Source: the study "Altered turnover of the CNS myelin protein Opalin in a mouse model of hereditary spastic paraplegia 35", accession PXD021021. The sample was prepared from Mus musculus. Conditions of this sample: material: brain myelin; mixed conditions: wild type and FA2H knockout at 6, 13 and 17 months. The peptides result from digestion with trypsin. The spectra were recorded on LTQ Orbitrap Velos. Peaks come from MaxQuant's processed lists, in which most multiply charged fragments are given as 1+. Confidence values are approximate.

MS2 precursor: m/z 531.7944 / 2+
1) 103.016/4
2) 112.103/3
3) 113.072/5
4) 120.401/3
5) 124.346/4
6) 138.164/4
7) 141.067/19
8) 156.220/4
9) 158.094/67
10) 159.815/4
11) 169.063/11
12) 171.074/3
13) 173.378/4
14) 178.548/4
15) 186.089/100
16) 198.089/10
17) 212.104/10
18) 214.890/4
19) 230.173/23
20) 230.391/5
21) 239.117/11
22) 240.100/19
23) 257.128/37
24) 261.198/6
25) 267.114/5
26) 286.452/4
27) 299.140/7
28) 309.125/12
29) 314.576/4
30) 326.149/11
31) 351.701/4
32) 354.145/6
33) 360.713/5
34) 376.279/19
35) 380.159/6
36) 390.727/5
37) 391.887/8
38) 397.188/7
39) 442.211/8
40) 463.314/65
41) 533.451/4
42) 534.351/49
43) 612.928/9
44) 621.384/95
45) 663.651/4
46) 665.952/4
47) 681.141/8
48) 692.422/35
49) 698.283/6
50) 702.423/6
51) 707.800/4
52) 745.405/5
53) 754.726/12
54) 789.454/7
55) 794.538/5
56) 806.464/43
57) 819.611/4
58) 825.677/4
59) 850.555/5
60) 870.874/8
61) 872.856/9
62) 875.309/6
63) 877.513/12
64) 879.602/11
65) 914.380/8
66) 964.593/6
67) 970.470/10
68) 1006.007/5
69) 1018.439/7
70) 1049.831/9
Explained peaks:
158.094	a2
169.063	b2-NH3
186.089	b2
230.173	whole tag
239.117	b3-H2O
240.100	b3-NH3
257.128	b3
354.145	b4-NH3
376.279	y1
442.211	b5
463.314	y2
534.351	y3
621.384	y4
692.422	y5
806.464	y6
877.513	y7
Best match: NAANASASK[+229.1629], probability 0.90
Modified residues: a TMT 6/10/11-plex tag on K9; Calculated monoisotopic mass: 1061.5668 Da; Intensity explained: 64%; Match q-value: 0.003; Organism: Mus musculus; Stretches of unproven order: N1-A2